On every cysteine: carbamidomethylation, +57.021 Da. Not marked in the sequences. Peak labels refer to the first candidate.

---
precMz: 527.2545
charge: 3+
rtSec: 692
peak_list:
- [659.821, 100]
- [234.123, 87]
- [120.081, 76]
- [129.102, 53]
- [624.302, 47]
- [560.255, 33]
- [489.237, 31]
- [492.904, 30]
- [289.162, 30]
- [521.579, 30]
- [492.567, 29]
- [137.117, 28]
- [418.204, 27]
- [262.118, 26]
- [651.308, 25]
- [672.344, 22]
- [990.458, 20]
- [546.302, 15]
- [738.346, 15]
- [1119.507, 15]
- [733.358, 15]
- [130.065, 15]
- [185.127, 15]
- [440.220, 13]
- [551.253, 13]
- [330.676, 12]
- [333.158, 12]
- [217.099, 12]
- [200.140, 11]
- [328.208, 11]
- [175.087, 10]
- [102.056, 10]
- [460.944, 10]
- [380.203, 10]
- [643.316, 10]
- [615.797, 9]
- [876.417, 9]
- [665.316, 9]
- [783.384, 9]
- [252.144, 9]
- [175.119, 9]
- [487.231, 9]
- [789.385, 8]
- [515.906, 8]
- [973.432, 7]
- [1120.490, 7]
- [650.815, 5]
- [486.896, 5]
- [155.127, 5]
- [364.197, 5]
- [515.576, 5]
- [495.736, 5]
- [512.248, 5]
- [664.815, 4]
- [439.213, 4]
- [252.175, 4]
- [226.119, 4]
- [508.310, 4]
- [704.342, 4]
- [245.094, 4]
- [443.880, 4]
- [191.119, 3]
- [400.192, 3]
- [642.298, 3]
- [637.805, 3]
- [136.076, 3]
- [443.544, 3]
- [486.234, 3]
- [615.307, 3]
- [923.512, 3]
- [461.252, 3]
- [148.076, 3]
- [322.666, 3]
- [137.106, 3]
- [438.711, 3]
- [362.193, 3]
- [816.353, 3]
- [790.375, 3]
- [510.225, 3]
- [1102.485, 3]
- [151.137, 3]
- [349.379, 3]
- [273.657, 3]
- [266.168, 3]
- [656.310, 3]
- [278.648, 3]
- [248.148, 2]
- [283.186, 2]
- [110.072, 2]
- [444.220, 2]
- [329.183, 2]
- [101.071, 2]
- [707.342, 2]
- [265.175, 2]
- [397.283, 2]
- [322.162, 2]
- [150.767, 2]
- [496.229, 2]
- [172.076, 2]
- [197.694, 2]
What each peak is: y1 175.12, y2 289.16, y3 418.20, y4 546.30, y4^2+ 273.66, y5^2+ 330.68, y6 789.39, y7 876.42, y7^2+ 438.71, y8 990.46, y8^2+ 495.74, y9 1119.51, y9^2+ 560.26, y10^2+ 624.30, y11^2+ 659.82, y11^3+ 440.22, y12^2+ 733.36, y12^3+ 489.24, b2 262.12, b3 333.16, b4 461.25, b6 704.34, y3-H2O 400.19, y5-NH3 643.32, y5-NH3^2+ 322.16, y8-NH3 973.43, y9-NH3 1102.49, y9-H2O^2+ 551.25, y10-H2O^2+ 615.31, y10-NH3^2+ 615.80, y11-H2O^2+ 650.82, y11-NH3^2+ 651.31, b2-NH3 245.09, b4-NH3 444.22, a2 234.12, p-NH3^3+ 521.58, p^2+ 790.38, internal AK 200.14, internal AKE 329.18, internal NKEN 486.23, imm(E) 102.06, imm(F) 120.08
Sequence: NFAKENSENKENR - high
Modified residues: none | Calculated mass: 1578.7386 Da | Matched intensity: 63% | Bonds covered: 12 of 12 | Species: Homo sapiens | Order not shown by the fragments: none

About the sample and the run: The analysed material came from Homo sapiens. Sample conditions: extract: whole proteome; method: triplex SILAC (light/medium/heavy), basic reversed-phase fractionation, Q Exactive; silac mix: light lenalidomide 1 uM, medium lenalidomide 10 uM, heavy DMSO; fraction: 05. The enzyme used for digestion was trypsin. Fragmentation used: HCD.